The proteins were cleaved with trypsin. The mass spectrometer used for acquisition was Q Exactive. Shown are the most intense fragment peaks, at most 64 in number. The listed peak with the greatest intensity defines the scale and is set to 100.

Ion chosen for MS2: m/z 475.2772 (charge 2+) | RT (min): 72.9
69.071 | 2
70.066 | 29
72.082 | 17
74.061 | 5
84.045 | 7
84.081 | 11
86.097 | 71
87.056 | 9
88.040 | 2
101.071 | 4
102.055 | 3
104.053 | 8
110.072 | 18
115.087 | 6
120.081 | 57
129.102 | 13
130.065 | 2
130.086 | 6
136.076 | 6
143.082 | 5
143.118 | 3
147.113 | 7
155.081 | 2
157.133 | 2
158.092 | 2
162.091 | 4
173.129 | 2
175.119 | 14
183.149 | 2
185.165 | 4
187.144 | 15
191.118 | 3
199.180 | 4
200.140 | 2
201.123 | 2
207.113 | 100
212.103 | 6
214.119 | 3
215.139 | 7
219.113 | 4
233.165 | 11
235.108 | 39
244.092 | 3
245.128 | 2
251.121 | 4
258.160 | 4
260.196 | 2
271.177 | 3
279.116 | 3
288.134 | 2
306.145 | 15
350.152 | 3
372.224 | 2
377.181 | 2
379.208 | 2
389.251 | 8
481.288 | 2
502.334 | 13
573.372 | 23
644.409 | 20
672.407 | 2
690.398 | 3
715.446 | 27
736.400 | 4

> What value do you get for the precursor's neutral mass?
In daltons, 948.540, from (m/z − 1.00728) × 2.

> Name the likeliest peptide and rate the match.
SFAAAITLR (secure)

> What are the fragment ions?
74.061 is imm(T) | 86.097 is imm(L/I) | 115.087 is int. AA-CO | 120.081 is imm(F) | 143.082 is int. AA | 158.092 is y1-NH3 | 175.119 is y1 | 187.144 is int. IT-CO | 191.118 is int. FA-CO | 207.113 is a2 | 214.119 is int. AAA | 215.139 is int. IT | 219.113 is int. FA | 235.108 is b2 | 271.177 is y2-NH3 | 288.134 is b3-H2O | 306.145 is b3 | 372.224 is y3-NH3 | 377.181 is b4 | 389.251 is y3 | 502.334 is y4 | 573.372 is y5 | 644.409 is y6 | 715.446 is y7

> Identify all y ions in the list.
y1, y3, y4, y5, y6 and y7.

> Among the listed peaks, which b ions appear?
b2, b3 and b4.

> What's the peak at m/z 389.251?
The ion at m/z 389.251 is y3, corresponding to the last 3 residues (TLR), charge 1+.